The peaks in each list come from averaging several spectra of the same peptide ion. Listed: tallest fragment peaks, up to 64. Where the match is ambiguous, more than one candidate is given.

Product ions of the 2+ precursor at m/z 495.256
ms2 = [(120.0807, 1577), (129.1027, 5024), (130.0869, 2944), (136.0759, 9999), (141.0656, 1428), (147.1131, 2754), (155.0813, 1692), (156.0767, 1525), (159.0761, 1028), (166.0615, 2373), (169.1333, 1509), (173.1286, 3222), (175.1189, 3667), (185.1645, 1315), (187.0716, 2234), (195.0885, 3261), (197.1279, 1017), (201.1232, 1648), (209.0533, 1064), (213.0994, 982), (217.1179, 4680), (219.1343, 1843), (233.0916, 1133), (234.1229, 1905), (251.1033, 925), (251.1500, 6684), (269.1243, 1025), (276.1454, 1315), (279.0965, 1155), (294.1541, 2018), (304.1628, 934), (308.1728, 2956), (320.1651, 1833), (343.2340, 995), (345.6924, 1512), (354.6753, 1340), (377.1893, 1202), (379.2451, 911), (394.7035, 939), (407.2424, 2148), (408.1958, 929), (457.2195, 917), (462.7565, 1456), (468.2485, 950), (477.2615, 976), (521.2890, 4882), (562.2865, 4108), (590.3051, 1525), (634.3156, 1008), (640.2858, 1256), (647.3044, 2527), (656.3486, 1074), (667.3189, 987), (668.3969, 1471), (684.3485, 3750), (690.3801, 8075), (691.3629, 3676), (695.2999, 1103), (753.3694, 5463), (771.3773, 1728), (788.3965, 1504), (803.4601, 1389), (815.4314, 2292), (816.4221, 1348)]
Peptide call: IHGVNYSIS
Match probability: 99%
Modifications: none; Monoisotopic mass: 988.4978 Da; Explained intensity: 34%; Cleavages seen: 6 of 8; Protein match: 3-oxoacyl-[acyl-carrier-protein] synthase 1 (fabB, P0A953); Residues: 152-160; Species: Escherichia coli; Stretches of unproven order: I1-H2, I8-S9
Peak labels:
Y immonium	136.0759
y2-H2O	201.1232
y2	219.1343
b2	251.1500
int. HGV	294.1541
b3	308.1728
b7-H2O^2	377.1893
a4	379.2451
b4	407.2424
int. HGVN	408.1958
b5	521.2890
a6	656.3486
b6-NH3	667.3189
b6	684.3485
b7-H2O	753.3694
b7	771.3773

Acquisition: The sample was prepared from Escherichia coli. Which fragmentation method? HCD.